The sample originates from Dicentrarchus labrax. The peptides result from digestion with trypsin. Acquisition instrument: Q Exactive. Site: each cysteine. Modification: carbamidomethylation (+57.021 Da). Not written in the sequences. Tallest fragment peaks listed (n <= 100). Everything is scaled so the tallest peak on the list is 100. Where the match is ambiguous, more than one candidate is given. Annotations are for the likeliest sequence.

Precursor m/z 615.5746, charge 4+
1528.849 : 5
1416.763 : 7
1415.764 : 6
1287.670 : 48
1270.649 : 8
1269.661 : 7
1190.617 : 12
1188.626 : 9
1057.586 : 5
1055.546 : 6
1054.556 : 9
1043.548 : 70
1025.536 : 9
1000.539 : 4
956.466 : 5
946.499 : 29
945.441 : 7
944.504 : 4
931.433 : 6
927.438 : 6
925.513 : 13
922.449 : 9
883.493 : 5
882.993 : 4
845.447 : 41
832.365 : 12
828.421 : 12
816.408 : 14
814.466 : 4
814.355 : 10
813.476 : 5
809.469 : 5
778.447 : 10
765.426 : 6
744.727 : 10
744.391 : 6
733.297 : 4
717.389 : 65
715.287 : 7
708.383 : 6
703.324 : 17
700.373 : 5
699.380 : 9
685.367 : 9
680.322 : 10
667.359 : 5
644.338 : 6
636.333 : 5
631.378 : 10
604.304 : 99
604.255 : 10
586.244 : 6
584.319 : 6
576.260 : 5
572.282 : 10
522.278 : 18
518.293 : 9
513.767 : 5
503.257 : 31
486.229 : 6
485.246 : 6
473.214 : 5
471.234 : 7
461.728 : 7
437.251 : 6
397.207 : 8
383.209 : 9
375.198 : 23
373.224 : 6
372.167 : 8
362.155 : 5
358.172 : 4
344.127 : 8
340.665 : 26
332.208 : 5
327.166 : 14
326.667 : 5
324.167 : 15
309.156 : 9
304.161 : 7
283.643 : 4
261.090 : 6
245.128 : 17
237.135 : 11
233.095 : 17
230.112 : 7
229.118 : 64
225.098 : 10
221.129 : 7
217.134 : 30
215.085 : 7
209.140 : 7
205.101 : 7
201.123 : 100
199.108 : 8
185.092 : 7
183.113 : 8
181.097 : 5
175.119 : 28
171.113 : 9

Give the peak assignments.
171.113 PT-CO internal
175.119 y_1
181.097 PT-H2O internal
199.108 PT internal
201.123 a_2
205.101 MT-CO internal
209.140 HV-CO internal
215.085 MT-H2O internal
217.134 PF-CO internal
225.098 SH internal
229.118 b_2
230.112 TQ internal
233.095 MT internal
237.135 HV internal
245.128 PF internal
261.090 EM internal
304.161 y_2
309.156 PTQ-H2O internal
324.167 SHV internal
327.166 PTQ internal
358.172 y_3-NH3
372.167 FSH internal
373.224 KPF internal
375.198 y_3
437.251 SHVL internal
471.234 FSHV internal
473.214 TFSH internal
485.246 y_4-H2O
486.229 y_4-NH3
503.257 y_4
522.278 y_9++
604.304 y_5
644.338 y_11++
699.380 y_6-H2O
708.383 y_12++
717.389 y_6
744.391 y_19+++
744.727 y_19+++ 13C
814.355 b_7-H2O
814.466 y_14++
828.421 y_7-NH3
832.365 b_7
845.447 y_7
882.993 y_15++
883.493 y_15++ 13C
931.433 b_8
946.499 y_8
1025.536 y_9-H2O
1043.548 y_9
1190.617 y_10
1269.661 b_11
1270.649 y_11-NH3
1287.670 y_11
1415.764 y_12
1416.763 y_12 13C
1528.849 y_13

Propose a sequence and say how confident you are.
VEMTFSHVLKPFPTQITQAER
Posterior probability: 0.99
Likely interfering peptide: RGHTNNLEFFLSNIGK (3+, m/z 616.32): y_5 518.293, y_6 631.378, b_6 680.322, y_7 778.447, b_8 922.449, y_8 925.513, y_9 1054.556